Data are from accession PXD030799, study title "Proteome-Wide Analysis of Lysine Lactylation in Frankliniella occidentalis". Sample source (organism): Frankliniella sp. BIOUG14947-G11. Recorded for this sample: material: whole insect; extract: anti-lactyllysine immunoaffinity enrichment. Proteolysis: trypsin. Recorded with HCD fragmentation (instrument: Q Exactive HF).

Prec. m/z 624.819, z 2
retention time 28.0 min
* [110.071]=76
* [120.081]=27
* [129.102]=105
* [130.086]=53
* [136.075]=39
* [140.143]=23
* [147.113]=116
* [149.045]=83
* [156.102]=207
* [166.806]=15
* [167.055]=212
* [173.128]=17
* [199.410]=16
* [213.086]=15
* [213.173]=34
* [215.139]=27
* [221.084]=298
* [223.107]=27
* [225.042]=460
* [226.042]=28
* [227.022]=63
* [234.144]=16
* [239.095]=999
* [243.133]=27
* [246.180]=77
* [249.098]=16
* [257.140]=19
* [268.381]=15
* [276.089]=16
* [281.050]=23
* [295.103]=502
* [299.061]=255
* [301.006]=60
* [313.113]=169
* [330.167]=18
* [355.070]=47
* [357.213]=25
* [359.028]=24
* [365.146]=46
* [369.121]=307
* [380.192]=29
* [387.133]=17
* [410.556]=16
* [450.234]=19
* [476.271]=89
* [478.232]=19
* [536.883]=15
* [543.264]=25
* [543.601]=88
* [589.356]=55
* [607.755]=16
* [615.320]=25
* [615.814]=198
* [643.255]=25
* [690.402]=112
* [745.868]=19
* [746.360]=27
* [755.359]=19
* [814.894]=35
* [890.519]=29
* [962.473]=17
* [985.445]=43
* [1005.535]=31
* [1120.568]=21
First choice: QDDK[+72.0211]TITEVK
ID confidence: 0.90
Mods: lactylation on K4
Calculated mass: 1247.6245 Da
Share of listed intensity explained: 18%
Cleavages seen: 8 of 9
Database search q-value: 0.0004
Observed mass: 1247.623 Da
Order taken from the database: T7-E8
Peak labels:
- 129.102: y1-H2O
- 130.086: y1-NH3
- 147.113: y1
- 246.180: y2
- 357.213: y3-H2O
- 476.271: y4
- 589.356: y5
- 615.814: precursor-H2O(2+)
- 643.255: b5-NH3
- 690.402: y6
- 755.359: b6-H2O
- 890.519: y7
- 985.445: b8-H2O
- 1005.535: y8
- 1120.568: y9